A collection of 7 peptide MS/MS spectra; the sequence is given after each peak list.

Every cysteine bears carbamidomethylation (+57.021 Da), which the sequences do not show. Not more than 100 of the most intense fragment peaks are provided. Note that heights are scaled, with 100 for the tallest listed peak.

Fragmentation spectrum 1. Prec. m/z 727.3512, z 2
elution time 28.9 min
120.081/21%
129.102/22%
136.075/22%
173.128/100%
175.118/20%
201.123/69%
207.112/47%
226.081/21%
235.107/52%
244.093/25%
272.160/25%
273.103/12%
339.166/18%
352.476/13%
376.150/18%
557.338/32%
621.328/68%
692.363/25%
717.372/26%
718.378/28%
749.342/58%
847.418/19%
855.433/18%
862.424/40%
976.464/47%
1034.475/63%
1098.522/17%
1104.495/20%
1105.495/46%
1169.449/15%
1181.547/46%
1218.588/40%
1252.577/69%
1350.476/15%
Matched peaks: y_1 +R (175.12); y_6 (749.34); y_7 +I (862.42); y_9 +GD (1034.48); y_10 +F (1181.55); y_11 +A (1252.58); b_2 +TV (201.12); b_3 +A (272.16); a_2 (173.13); Imm-F (120.08)
Rank 1: TVAFGDISEEQTR selected as M+1 (prob. 0.99)
Elemental formula: C61H97N17O24

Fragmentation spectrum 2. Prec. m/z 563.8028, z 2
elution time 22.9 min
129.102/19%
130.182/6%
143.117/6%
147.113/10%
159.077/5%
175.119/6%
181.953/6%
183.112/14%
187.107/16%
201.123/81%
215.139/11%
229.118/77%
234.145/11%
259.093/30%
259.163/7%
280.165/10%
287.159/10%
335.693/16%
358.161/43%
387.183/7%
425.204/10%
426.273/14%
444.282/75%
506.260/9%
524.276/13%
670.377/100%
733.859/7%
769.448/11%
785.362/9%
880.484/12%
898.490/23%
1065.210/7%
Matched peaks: y_1 +K (147.11); y_4 +PTV (444.28); y_6 +PE (670.38); y_6(2+) (335.69); y_7 +V (769.45); y_8 +E (898.49); b_2 +VE (229.12); b_3 +E (358.16); y_1-18 (129.10); y_4-18 (426.27); y_8-18 (880.48); a_2 (201.12); internal-EE (259.09); internal-PEPT (425.20)
Rank 1: VEEVPEPTVK (prob. 0.99)
Elemental formula: C50H83N11O18

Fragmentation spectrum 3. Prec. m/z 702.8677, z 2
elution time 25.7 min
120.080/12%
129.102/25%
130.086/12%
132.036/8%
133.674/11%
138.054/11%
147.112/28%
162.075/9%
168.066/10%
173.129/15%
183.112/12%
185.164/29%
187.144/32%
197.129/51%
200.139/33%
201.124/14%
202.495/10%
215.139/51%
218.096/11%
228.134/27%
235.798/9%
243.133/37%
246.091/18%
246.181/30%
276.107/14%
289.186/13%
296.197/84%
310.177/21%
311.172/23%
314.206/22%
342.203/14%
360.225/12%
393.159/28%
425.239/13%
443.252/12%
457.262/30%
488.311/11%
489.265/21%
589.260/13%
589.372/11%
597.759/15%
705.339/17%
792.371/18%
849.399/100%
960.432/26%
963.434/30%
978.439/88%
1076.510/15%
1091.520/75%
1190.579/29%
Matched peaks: y_1 +K (147.11); y_3 +AA (289.19); y_4 +A (360.23); y_5 +E (489.27); y_7 +TD (705.34); y_8 +S (792.37); y_9 +G (849.40); y_10 +E (978.44); y_11 +L (1091.52); y_12 +V (1190.58); b_2 +LT (215.14); b_3 +V (314.21); y_1-18 (129.10); y_1-17 (130.09); y_2-18 (200.14); y_2-17 (201.12); y_10-18 (960.43); b_2-18 (197.13); b_3-18 (296.20); a_2 (187.14); internal-LE (243.13); internal-VLE (342.20); internal-TVLE (443.25)
Rank 1: LTVLEGSTDEAAAK (prob. 0.99)
Elemental formula: C59H101N15O24
Cleavage: one end was not made by the enzyme

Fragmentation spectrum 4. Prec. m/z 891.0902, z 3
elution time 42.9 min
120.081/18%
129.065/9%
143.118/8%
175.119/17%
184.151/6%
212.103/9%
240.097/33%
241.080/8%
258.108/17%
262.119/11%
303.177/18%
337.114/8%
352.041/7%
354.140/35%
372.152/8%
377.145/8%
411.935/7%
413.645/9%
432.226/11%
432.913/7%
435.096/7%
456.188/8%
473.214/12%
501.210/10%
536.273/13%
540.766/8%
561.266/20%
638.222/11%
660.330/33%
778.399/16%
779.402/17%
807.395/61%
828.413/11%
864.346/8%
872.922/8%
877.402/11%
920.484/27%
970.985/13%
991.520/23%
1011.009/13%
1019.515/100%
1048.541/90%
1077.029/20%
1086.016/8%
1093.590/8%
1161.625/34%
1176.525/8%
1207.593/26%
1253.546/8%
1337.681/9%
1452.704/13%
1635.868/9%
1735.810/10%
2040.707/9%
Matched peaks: y_1 +R (175.12); y_2 +Q (303.18); y_4 +EE (561.27); y_5 +V (660.33); y_6 +F (807.40); y_7 +L (920.48); y_8 +A (991.52); y_9 +G (1048.54); y_10 +L (1161.63); y_17(2+) (970.99); y_18(2+) +P (1019.52); y_19(2+) +D (1077.03); y_21(2+) +NF (1207.59); b_2 +EQ (258.11); b_3 +N (372.15); y_18-17(2+) (1011.01); b_2-18 (240.10); b_2-17 (241.08); b_3-18 (354.14); b_4-18 (501.21); internal-GA (129.07); internal-NF (262.12); internal-NFD (377.15); Imm-F (120.08)
Rank 1: EQNFDPATITNEQLGALFVEEQR, carrying a sodium ion in place of a proton (+21.982 Da) at an undetermined site (prob. 0.90)

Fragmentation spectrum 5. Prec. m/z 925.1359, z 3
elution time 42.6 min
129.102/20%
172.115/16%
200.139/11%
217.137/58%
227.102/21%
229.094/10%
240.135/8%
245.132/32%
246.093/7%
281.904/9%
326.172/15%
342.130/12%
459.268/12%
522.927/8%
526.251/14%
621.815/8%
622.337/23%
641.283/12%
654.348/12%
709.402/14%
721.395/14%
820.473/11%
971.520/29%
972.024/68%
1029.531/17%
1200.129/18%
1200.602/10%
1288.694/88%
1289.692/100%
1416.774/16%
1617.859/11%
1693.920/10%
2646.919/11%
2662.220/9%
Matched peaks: y_5 (459.27); y_6 +Y (622.34); y_7 +V (721.40); y_8 +V (820.47); y_12 (1288.69); y_13 +K (1416.77); y_18(2+) (971.52); b_2 +ML (245.13); a_2 (217.14); internal-LDP (326.17); internal-DPE (342.13); internal-PEVAE (526.25); internal-PEVAEK (654.35); y_12+i (1289.69)
Rank 1: MLMNNLDPEVAEKPEELVVYGGIGR (prob. 0.90)
Elemental formula: C121H197N31O39S2

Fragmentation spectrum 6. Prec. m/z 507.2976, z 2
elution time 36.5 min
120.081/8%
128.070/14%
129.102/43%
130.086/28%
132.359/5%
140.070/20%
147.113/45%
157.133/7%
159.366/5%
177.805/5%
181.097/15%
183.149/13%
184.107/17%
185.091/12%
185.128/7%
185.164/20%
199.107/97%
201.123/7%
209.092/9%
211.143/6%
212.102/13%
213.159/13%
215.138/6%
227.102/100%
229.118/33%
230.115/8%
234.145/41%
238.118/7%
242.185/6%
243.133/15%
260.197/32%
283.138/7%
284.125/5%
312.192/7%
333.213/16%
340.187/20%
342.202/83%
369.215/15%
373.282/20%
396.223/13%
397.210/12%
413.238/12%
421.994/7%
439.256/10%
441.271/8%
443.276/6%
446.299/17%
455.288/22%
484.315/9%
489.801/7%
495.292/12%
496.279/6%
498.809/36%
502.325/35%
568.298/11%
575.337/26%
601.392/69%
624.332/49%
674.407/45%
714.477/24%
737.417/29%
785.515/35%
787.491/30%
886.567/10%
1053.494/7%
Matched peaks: y_1 +K (147.11); y_2 +S (234.15); y_3 +V (333.21); y_4 +L (446.30); y_5 +E (575.34); y_6 +V (674.41); y_7 +L (787.49); b_2 +(+26)-EA (227.10); b_3 +L (340.19); b_4 +V (439.26); b_5 +E (568.30); y_1-18 (129.10); y_1-17 (130.09); y_4-17(2+) (215.14); b_2-18 (209.09); a_1 (128.07); a_2 (199.11); a_3 (312.19); internal-LVE (342.20); internal-ALVE (413.24); internal-VELV (441.27); internal-LVEL (455.29)
Rank 1: (+26)-EALVELVSK (prob. 0.90)

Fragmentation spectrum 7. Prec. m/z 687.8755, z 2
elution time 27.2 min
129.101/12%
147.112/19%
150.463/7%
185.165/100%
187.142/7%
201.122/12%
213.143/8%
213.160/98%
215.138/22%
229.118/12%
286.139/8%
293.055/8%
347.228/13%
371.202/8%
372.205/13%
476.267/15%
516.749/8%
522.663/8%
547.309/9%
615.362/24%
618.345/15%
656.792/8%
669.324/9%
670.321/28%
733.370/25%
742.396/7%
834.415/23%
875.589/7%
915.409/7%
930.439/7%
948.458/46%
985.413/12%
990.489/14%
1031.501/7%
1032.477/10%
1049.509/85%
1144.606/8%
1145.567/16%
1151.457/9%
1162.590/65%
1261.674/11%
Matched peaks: y_1 +K (147.11); y_3 +SI (347.23); y_4 +E (476.27); y_5 +A (547.31); y_6 +A (618.35); y_7 +D (733.37); y_8 +T (834.42); y_9 +N (948.46); y_10 +T (1049.51); y_11 +I (1162.59); y_12 +V (1261.67); b_2 +IV (213.16); y_1-18 (129.10); y_9-18 (930.44); y_10-18 (1031.50); y_10-17 (1032.48); y_10-17(2+) (516.75); y_11-17 (1145.57); a_2 (185.17); internal-IT-28 (187.14); internal-SI (201.12); internal-IT (215.14)
Rank 1: IVITNTDAAESIK (prob. 0.99)
Elemental formula: C59H103N15O22
Cleavage: one end was not made by the enzyme

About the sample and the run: The protease here was trypsin. Instrument: Q Exactive HF, HCD.